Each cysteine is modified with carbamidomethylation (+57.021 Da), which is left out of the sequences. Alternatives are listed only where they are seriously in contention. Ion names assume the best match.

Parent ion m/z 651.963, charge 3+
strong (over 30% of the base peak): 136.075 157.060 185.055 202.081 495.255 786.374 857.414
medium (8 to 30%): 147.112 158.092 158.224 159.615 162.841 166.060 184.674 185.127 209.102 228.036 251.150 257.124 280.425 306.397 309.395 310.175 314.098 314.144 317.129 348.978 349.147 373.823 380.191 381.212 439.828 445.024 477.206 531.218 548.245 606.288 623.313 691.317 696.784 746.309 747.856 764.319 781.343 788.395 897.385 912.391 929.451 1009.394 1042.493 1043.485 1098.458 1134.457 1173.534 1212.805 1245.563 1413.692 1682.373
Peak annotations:
ion	m/z
Y immonium	136.075
y1+	147.112
b2-NH3+	185.055
b2+	202.081
internal HA	209.102
internal IH	251.150
internal NAA	257.124
y2+	310.175
b3-NH3+	314.098
internal QNA	314.144
internal AMN	317.129
internal NAY	349.147
internal EIH	380.191
y3+	381.212
internal AYQN	477.206
y4+	495.255
y5-NH3+	606.288
y5+	623.313
y12++	691.317
y13++	747.856
b7-NH3+	764.319
b7+	781.343
y6+	786.374
y7+	857.414
b8+	912.391
b9-NH3+	1009.394
y9+	1042.493
y10+	1173.534
Interpretation: SNEEIHAMNAAYQNAYK 99%
Modifications: none | Formula: C83H124N24O29S | Explained intensity: 63% | Cleavages seen: 12 of 16 | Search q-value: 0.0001 | Precursor neutral mass: 1952.867 Da | Stretches of unproven order: S1-N2, H6-A7, N9-A10

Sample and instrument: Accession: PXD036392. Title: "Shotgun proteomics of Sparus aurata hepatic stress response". Organism(s): Sparus aurata. The sample: material: liver; trial: overcrowding; time: 54 days. Protein cleavage by trypsin. The mass spectrometer was Q Exactive.